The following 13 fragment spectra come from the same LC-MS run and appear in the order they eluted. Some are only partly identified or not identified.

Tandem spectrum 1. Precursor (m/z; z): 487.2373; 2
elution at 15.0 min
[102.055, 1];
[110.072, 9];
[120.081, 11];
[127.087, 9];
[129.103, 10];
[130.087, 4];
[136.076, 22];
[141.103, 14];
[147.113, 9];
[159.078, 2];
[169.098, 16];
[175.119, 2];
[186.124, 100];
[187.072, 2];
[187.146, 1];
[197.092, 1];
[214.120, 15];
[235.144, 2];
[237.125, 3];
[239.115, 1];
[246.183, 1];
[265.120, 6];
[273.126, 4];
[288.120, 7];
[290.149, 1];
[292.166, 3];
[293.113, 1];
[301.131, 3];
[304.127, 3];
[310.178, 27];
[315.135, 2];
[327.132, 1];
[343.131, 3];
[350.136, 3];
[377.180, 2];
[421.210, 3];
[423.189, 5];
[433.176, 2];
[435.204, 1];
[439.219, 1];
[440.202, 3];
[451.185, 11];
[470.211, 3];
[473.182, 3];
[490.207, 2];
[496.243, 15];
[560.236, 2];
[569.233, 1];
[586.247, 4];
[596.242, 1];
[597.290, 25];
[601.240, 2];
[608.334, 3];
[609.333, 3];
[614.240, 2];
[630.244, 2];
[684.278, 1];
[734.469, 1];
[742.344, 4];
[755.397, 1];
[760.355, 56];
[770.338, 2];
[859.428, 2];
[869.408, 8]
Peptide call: NVYTGEYK - near certain, 99%
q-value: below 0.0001 | Precursor neutral mass: 972.460 Da | Residues whose order the peaks leave open: none
Annotation: E immonium 102.055, y1-H2O 129.103, y1-NH3 130.087, Y immonium 136.076, y1 147.113, int(TG) 159.078, a2 186.124, int(GE) 187.072, b2-NH3 197.092, b2 214.120, int(YT-CO) 237.125, int(YT) 265.120, int(TGE) 288.120, y2-H2O 292.166, int(EY) 293.113, y2 310.178, int(GEY) 350.136, b3 377.180, y3-H2O 421.210, y3 439.219, int(YTGE) 451.185, y4 496.243, y5 597.290, y6-H2O 742.344, y6 760.355, y7 859.428

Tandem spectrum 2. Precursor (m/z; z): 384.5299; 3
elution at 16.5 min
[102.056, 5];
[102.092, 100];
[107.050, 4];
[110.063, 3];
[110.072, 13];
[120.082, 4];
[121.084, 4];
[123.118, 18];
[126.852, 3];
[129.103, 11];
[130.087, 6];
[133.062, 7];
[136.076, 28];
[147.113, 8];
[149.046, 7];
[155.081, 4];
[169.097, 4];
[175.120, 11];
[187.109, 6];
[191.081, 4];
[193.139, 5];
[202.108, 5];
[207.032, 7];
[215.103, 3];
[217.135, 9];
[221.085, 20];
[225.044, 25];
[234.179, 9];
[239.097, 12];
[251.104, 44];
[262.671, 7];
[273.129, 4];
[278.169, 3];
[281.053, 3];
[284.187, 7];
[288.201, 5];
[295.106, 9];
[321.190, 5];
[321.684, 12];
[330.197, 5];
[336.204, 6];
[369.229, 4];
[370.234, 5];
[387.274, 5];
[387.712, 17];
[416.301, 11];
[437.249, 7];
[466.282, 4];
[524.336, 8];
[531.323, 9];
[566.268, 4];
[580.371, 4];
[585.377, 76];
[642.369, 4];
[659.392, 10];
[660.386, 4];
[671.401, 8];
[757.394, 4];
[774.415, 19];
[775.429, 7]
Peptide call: DYVDQDLRK - near certain, 99%
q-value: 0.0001 | Precursor neutral mass: 1150.568 Da | Residues whose order the peaks leave open: D1-Y2, L7-R8
Annotation: y1-H2O 129.103, y1-NH3 130.087, Y immonium 136.076, y1 147.113, a2 251.104, y5-H2O^2 321.190, y5-NH3^2 321.684, y5^2 330.197, y6^2 387.712, y3 416.301, y7^2 437.249, y4 531.323, y5-NH3 642.369, y5 659.392, y6-NH3 757.394, y6 774.415

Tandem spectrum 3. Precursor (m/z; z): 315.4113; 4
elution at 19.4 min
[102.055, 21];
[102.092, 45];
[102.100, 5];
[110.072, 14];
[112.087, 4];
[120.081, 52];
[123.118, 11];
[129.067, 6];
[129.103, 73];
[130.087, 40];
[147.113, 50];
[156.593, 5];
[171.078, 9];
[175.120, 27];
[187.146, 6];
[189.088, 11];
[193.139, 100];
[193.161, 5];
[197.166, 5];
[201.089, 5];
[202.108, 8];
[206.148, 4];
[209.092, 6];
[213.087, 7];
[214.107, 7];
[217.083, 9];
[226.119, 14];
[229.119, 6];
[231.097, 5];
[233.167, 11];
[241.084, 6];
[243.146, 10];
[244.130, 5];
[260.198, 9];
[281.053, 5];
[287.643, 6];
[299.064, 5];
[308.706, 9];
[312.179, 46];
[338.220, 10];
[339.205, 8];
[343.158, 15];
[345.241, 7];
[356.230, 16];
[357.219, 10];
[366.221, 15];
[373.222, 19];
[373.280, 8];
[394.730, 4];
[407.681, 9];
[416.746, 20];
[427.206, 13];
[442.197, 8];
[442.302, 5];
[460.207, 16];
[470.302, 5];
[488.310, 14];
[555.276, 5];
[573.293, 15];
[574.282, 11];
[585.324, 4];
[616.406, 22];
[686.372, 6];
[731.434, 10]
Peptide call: KNLAEEFDHR - near certain, 99%
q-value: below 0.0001 | Precursor neutral mass: 1257.616 Da | Residues whose order the peaks leave open: K1-N2, A4-E6
Annotation: E immonium 102.055, H immonium 110.072, R-NH3 immonium 112.087, F immonium 120.081, y2^2 156.593, y1 175.120, y3^2 214.107, b2-NH3 226.119, b2 243.146, y4^2 287.643, y2 312.179, b3-H2O 338.220, b3-NH3 339.205, y5-H2O^2 343.158, b3 356.230, y6-H2O^2 407.681, y3 427.206, y4 574.282

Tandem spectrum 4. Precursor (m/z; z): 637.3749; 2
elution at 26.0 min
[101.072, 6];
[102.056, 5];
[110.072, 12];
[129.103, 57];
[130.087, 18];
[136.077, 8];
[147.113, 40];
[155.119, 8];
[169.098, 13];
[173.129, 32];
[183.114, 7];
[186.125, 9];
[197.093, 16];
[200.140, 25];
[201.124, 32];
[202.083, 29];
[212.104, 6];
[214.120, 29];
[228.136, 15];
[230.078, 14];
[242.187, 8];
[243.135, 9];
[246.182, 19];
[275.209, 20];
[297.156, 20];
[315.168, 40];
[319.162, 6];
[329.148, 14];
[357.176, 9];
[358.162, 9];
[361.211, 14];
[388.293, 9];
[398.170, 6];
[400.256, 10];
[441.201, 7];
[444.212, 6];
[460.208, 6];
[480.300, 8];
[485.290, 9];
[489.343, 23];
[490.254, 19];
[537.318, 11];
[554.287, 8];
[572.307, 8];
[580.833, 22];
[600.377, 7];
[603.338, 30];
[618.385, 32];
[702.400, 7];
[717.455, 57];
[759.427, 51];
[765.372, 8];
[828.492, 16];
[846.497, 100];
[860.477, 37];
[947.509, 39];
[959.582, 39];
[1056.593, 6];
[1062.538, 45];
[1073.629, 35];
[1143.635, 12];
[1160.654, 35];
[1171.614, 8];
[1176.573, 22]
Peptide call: LSNLEVETLKK - near certain, 99%
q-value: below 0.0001 | Precursor neutral mass: 1272.735 Da | Residues whose order the peaks leave open: none
Annotation: E immonium 102.056, y1-H2O 129.103, y1-NH3 130.087, y1 147.113, a2 173.129, b2-H2O 183.114, int(NL-CO) 200.140, b2 201.124, int(SN) 202.083, int(NL) 228.136, int(LK) 242.187, int(LE) 243.135, y2 275.209, b3-H2O 297.156, b3 315.168, int(NLE) 357.176, int(EVE) 358.162, y3 388.293, int(SNLE) 444.212, y4 489.343, y9^2 537.318, y10^2 580.833, y5-H2O 600.377, y5 618.385, y6 717.455, y7-H2O 828.492, y7 846.497, y8 959.582, y9-NH3 1056.593, y9 1073.629, y10-NH3 1143.635, y10 1160.654
Looks chimeric with: VNDSTGVIEDVK [z=2] - b2 214.120, y2 246.182, b3 329.148, y3 361.211, y4 490.254, y5 603.338, y7 759.427, y8 860.477, y9 947.509, y10 1062.538, y11 1176.573

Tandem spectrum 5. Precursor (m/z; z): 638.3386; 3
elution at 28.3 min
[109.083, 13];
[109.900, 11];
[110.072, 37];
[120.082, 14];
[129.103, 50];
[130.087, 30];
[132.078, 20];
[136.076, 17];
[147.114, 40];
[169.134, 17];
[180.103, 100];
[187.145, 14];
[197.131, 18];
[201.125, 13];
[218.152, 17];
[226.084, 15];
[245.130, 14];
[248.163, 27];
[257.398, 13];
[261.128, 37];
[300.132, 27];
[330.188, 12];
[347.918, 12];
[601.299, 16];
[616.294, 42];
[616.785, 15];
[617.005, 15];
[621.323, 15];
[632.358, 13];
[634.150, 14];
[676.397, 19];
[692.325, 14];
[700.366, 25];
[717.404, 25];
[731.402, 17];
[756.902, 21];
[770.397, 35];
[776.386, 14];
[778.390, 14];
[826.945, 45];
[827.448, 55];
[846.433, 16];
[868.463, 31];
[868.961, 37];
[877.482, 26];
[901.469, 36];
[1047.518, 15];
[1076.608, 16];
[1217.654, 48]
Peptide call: IM[+15.9949]LANHPDKGGSPFLATK - very likely, 90%
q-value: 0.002 | Precursor neutral mass: 1911.994 Da | Residues whose order the peaks leave open: I1-M2, A4-H6, P7-K9, G10-S12, P13-A16
Annotation: H immonium 110.072, F immonium 120.082, y1-H2O 129.103, y1-NH3 130.087, y1 147.114, b2-CH4SO 197.131, y2 248.163, b2 261.128, y6-NH3^2 330.188, precursor-CH4SO^3 617.005, b6-CH4SO 632.358, y6 676.397, y15^2 770.397, b7-NH3 776.386, y16^2 826.945, y16^2 iso1 827.448, y9 877.482, y12 1217.654

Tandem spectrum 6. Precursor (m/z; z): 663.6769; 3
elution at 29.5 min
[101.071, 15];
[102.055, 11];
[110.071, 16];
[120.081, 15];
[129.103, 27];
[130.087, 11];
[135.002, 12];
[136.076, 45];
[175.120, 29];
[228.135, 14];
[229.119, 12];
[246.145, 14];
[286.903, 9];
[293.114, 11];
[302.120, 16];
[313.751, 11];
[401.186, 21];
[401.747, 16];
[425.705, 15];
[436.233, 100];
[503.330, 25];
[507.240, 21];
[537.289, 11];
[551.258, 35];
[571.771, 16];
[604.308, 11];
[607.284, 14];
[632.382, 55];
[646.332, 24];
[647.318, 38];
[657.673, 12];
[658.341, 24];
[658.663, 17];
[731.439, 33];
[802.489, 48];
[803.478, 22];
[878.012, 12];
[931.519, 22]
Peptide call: QTDHKEGVYEAVESLKR - very likely, 90%
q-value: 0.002 | Precursor neutral mass: 1988.009 Da | Residues whose order the peaks leave open: Q1-Y9, S14-K16
Annotation: a1 101.071, E immonium 102.055, H immonium 110.071, Y immonium 136.076, y1 175.120, y7^2 401.747, y4 503.330, y5 632.382, precursor-H2O^3 657.673, y6 731.439, y7 802.489, y8 931.519

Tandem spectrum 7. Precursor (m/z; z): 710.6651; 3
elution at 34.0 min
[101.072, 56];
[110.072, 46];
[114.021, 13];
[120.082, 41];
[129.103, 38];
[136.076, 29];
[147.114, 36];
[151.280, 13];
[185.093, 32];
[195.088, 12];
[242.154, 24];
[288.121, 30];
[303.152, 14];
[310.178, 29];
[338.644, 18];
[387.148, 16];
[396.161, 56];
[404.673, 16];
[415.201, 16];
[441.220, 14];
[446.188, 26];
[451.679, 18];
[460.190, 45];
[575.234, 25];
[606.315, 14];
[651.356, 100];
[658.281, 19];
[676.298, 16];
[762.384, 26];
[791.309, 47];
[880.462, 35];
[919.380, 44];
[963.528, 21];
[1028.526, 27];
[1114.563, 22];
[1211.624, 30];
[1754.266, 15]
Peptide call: HGHNETDQPSFTQPLMYK - near certain, 99%
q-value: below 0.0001 | Precursor neutral mass: 2128.973 Da | Residues whose order the peaks leave open: H1-G2, H3-N4, S10-F11, P14-L15
Annotation: Q immonium 101.072, H immonium 110.072, F immonium 120.082, y1-H2O 129.103, Y immonium 136.076, y1 147.114, int(PS) 185.093, b2 195.088, b5^2 288.121, y2 310.178, b6^2 338.644, b7-H2O^2 387.148, b7^2 396.161, y3 441.220, b4 446.188, b8-NH3^2 451.679, b8^2 460.190, b5 575.234, y10^2 606.315, y5 651.356, b6-H2O 658.281, b12^2 676.298, y6-NH3 762.384, b7 791.309, y7 880.462, b8 919.380, y9 1114.563, y10 1211.624

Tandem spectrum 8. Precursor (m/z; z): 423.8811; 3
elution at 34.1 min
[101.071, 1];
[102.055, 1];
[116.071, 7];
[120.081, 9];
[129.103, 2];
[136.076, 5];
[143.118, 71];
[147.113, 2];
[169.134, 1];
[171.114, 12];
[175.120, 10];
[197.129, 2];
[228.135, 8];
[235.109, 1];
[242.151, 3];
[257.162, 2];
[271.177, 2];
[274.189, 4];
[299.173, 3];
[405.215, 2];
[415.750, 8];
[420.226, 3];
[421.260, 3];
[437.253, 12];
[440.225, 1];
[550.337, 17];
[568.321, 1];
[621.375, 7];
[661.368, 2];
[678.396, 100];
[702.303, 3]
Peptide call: ERATEDFFVR - very likely, 90%
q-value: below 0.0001 | Precursor neutral mass: 1268.621 Da | Residues whose order the peaks leave open: E1-D6
Annotation: a1 102.055, F immonium 120.081, y1 175.120, y2-NH3 257.162, y2 274.189, y3 421.260, b4-H2O 440.225, y4 568.321, b6 702.303

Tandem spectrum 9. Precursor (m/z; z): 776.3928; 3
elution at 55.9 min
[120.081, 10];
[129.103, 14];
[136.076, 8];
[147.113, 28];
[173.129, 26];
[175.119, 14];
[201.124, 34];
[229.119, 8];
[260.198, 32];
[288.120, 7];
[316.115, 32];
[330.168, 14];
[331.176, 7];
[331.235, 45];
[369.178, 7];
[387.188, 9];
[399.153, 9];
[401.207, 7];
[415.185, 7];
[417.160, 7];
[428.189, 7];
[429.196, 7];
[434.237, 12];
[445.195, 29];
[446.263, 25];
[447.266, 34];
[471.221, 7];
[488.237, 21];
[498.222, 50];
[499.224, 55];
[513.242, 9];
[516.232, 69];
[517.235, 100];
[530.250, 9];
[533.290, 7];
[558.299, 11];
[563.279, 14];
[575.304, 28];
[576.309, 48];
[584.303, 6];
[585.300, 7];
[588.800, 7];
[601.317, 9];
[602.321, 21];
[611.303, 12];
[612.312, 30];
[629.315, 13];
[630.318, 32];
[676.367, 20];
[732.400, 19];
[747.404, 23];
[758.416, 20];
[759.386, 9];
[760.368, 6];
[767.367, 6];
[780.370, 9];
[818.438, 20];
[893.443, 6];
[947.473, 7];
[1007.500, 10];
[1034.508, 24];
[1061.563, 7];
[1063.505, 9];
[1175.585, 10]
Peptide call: ATNGGSHGVINVSVSEAAIEASTR - very likely, 90%
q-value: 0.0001 | Precursor neutral mass: 2326.157 Da | Residues whose order the peaks leave open: A1-V14, A21-T23
Annotation: y1 175.119, y6-NH3^2 330.168, y8-NH3^2 401.207, y4 434.237, y11-H2O^2 558.299, y5 563.279, b13-H2O^2 588.800, y6 676.367, y7 747.404, y8 818.438, y9 947.473, y10 1034.508

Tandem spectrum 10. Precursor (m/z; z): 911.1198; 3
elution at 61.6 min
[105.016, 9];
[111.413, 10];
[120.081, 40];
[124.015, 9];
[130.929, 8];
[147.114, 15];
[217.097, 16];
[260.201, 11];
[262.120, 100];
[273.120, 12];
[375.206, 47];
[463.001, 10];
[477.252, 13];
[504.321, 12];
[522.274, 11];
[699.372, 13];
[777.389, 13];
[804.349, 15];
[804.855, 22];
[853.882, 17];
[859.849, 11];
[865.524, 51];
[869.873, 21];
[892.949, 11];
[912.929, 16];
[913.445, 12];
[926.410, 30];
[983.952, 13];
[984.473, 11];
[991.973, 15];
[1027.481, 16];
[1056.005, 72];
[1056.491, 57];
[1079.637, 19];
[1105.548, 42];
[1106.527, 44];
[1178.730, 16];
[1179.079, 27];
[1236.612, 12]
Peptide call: FNLFVGASAGPEENRWAEHDMIIK - very likely, 90%
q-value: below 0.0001 | Precursor neutral mass: 2730.338 Da | Residues whose order the peaks leave open: F1-N2, S8-A9, G10-D20, M21-I22
Annotation: F immonium 120.081, y1 147.114, y2 260.201, b2 262.120, b3 375.206, y4 504.321, b4 522.274, y15^2 912.929, y17^2 991.973, y18^2 1027.481, y19^2 1056.005, y20^2 1105.548, y21^2 1179.079

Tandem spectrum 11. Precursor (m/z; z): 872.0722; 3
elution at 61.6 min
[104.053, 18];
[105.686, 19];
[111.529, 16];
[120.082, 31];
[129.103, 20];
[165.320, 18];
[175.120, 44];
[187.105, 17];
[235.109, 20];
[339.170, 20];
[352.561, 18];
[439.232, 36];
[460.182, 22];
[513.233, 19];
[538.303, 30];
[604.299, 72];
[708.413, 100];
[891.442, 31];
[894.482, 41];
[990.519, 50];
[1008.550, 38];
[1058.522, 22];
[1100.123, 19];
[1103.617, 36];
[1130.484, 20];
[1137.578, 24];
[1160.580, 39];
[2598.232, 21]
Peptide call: unidentified
Precursor neutral mass: 2613.195 Da

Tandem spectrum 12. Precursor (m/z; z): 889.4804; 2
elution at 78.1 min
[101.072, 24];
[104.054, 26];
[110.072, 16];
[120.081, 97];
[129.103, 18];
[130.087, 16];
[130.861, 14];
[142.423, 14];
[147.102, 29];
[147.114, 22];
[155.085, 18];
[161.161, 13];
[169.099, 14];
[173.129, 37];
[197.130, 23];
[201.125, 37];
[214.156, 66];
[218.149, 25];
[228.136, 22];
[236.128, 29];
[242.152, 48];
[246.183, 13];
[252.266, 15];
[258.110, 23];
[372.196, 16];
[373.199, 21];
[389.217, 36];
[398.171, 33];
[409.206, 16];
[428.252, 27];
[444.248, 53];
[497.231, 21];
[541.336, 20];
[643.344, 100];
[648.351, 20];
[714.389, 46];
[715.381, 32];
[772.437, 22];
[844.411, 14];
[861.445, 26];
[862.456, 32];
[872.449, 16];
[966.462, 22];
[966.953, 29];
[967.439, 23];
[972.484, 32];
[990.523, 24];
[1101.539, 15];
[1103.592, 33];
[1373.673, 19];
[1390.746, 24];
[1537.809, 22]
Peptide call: QLFSSLIQFAPNADVK - very likely, 90%
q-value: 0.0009 | Precursor neutral mass: 1776.946 Da | Residues whose order the peaks leave open: Q1-L2, S4-Q8, P11-D14
Annotation: a1 101.072, F immonium 120.081, y1-H2O 129.103, y1-NH3 130.087, y1 147.114, a2 214.156, b2 242.152, y2 246.183, b3-NH3 372.196, b3 389.217, int(PNAD) 398.171, y6 643.344, y7 714.389, b7-NH3 772.437, y8-NH3 844.411, y8 861.445, y9-NH3 972.484

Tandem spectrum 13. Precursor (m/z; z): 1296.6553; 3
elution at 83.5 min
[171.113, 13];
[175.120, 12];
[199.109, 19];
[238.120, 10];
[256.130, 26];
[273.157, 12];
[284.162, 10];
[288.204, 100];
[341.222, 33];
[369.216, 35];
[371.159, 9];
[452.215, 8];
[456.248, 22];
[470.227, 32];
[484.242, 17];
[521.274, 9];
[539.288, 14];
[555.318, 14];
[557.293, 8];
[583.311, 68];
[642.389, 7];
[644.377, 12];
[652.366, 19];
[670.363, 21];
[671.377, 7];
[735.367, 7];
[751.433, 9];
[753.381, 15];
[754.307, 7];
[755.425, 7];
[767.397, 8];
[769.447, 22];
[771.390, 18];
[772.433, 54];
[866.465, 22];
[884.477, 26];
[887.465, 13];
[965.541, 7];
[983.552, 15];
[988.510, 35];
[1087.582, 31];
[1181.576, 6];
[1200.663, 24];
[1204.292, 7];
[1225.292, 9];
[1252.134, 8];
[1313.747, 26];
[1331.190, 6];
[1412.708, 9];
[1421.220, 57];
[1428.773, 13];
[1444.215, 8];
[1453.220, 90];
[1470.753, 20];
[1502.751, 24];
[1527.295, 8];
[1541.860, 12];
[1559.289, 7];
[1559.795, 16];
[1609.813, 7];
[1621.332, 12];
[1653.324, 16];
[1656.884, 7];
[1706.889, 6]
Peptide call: VDPTGISTIVPM[+15.9949]ASHVDQTEHDLDILVTDQGLADLR - near certain, 99%
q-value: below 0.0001 | Precursor neutral mass: 3886.944 Da | Residues whose order the peaks leave open: V1-D2, P3-G5, P11-S14, H15-H21, G31-D34
Annotation: int(GI) 171.113, y1 175.120, int(PT) 199.109, int(PTG-H2O) 238.120, int(PTG) 256.130, a3 284.162, y2 288.204, int(PTGI) 369.216, int(DPTG) 371.159, b5-H2O 452.215, int(PTGIS) 456.248, b5 470.227, a6 555.318, int(PTGIST) 557.293, b6 583.311, y6 644.377, b8-H2O 753.381, b8 771.390, y7 772.433, b9-H2O 866.465, b9 884.477, y8 887.465, b10-H2O 965.541, b10 983.552, y9 988.510, y10 1087.582, y11 1200.663, y34^3 1225.292, y22^2 1252.134, y12 1313.747, y26-CH4SO^2 1421.220, y13 1428.773, y26-H2O^2 1444.215, y26^2 1453.220, y27-CH4SO^2 1470.753, y27^2 1502.751, y28-CH4SO^2 1527.295, y14 1541.860, y28^2 1559.289, y28^2 iso1 1559.795, y29^2 1609.813, y30-CH4SO^2 1621.332, y30^2 1653.324, y15 1656.884

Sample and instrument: The sample comes from Saccharomyces cerevisiae. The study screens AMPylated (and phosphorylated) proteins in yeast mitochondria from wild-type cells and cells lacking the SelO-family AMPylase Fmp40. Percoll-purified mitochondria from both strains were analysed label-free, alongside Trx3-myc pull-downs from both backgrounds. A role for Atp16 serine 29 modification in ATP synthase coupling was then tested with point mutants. Sample conditions: material: mitochondria; genotype: wild type; method: Orbitrap Exploris 480, DDA positive mode. Proteolytic enzyme: trypsin. Note that fragmentation was by HCD.